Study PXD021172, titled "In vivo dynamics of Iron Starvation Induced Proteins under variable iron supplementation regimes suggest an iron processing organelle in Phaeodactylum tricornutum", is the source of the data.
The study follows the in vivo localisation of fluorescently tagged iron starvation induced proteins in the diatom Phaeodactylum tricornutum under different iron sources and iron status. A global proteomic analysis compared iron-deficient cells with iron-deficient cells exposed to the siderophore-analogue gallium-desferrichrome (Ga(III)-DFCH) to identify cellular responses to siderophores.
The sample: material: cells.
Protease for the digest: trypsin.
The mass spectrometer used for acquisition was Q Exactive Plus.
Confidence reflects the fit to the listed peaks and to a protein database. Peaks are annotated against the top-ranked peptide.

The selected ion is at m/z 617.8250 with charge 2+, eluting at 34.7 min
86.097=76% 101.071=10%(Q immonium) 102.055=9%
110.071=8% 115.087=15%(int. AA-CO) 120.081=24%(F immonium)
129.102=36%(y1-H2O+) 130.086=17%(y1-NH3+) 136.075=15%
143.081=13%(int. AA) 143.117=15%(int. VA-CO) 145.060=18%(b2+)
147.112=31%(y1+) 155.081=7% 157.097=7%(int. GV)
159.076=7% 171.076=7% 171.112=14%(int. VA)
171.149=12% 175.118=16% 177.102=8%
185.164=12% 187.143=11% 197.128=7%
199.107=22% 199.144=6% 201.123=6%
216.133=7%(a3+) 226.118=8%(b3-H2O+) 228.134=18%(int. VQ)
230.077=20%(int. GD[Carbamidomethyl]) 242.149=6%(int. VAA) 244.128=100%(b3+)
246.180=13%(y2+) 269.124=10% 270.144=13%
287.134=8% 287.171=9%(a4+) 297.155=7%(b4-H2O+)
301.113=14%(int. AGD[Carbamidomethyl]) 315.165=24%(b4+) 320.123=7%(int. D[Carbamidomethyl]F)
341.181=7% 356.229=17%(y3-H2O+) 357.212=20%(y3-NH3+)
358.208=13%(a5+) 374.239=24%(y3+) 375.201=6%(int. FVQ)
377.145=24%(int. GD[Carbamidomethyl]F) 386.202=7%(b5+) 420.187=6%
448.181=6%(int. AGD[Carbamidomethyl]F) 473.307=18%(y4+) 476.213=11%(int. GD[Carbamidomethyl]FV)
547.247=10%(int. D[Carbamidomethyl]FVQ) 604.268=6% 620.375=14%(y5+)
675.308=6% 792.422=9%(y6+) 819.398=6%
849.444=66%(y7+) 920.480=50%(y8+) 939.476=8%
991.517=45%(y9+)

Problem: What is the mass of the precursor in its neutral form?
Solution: 1233.635 Da [(m/z − 1.00728) × 2].

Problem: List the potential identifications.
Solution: SGVAAGD[Carbamidomethyl]FVQVK
Conf.: probable, 90%

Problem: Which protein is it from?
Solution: Histone linker H1 (H1, B7FX66), residues 99 to 110.

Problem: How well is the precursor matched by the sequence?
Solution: Since the calculated m/z is 617.8250, the error works out to +0.1 ppm.